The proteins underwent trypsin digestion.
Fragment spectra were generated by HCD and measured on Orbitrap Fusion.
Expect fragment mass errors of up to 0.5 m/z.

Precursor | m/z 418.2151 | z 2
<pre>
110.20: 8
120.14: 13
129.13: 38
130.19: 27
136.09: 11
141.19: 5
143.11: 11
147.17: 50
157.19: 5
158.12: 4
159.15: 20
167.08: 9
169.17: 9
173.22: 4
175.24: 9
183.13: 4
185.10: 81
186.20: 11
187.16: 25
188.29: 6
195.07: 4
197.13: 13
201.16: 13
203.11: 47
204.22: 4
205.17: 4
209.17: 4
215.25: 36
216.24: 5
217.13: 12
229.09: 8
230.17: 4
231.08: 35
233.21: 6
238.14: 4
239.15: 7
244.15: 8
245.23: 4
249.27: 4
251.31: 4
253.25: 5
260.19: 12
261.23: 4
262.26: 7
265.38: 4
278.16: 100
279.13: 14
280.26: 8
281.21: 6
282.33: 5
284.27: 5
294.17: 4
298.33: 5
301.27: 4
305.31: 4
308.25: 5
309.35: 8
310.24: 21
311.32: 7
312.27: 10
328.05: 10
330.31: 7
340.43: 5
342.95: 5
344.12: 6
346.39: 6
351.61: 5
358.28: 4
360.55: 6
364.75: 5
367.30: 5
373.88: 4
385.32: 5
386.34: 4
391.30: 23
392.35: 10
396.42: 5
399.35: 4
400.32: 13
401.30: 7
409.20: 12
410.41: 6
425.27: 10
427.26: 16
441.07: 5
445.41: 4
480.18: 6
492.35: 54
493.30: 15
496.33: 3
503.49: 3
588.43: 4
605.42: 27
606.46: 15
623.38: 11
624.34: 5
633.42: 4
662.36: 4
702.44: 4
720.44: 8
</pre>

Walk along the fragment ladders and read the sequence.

The precursor appears at m/z 418.2151 with charge 2+; its neutral mass is 834.416 Da.

y ions: C-terminus first, starting mass water plus a proton (19.018):
y1 147.17: +128.15 = K/Q
y2 278.16: +130.99 = M
y3 391.30: +113.14 = L/I
y4 492.35: +101.05 = T
y5 605.42: +113.07 = L/I
y6 720.44: +115.02 = D
From the last y ion up to MH+: 114.98 = D

Take a proton (1.007) as the start and read the b series from the N-terminus:
b2 231.08: +230.07 = a gap consistent with D + D, or E + T, or M + V
b3 344.12: +113.04 = L/I

Peptide match DDLTIMK; calc. mass 834.416 Da. The steps do not tell L from I or K from Q, so the letters chosen there are not shown by the ladders.

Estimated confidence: secure
Ions assigned: 129.13 y1-H2O, 147.17 y1, 203.11 a2, 231.08 b2, 260.19 y2-H2O, 278.16 y2, 344.12 b3, 391.30 y3, 409.20 precursor-H2O(2+), 427.26 b4-H2O, 492.35 y4, 493.30 y4 iso1, 588.43 y5-NH3, 605.42 y5, 702.44 y6-H2O, 720.44 y6